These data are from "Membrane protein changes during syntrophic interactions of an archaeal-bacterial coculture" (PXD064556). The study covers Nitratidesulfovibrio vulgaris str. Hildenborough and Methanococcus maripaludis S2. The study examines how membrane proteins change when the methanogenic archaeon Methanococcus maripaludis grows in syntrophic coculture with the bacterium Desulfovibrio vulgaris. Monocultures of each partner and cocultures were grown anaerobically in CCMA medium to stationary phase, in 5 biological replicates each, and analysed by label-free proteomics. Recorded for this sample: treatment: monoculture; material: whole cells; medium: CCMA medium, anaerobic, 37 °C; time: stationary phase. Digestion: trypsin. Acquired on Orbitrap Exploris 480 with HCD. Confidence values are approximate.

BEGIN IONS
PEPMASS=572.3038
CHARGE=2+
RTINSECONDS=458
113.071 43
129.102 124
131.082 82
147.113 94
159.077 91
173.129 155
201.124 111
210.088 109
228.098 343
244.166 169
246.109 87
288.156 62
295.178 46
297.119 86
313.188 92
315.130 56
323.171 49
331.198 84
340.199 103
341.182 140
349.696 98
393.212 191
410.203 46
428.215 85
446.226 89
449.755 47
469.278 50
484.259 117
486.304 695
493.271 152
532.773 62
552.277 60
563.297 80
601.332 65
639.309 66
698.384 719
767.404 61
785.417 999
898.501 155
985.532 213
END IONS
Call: GTSISPDPNKK
Confidence in the match: toss-up, 50%
Alternative assignments: GTSLSPDPNKK, toss-up, 50%
The I/L forms fit the peaks equally well.
Neutral mass: 1142.593 Da
Assigned peaks (first sequence):
785.42 y7
698.38 y6
486.30 y4
228.10 b3-H2O
985.53 y9
393.21 y7^2+
173.13 int. SI-CO
898.50 y8
493.27 y9^2+
341.18 b4-H2O
129.10 y1-H2O
484.26 y9-H2O^2+
201.12 int. SI
340.20 int. PNK
349.70 y6^2+
147.11 y1
159.08 b2
446.23 b5
246.11 b3
428.22 b5-H2O
131.08 a2
563.30 parent-H2O^2+
601.33 y5
288.16 int. SIS
767.40 y7-H2O
552.28 int. PDPNK
469.28 y4-NH3
449.76 y8^2+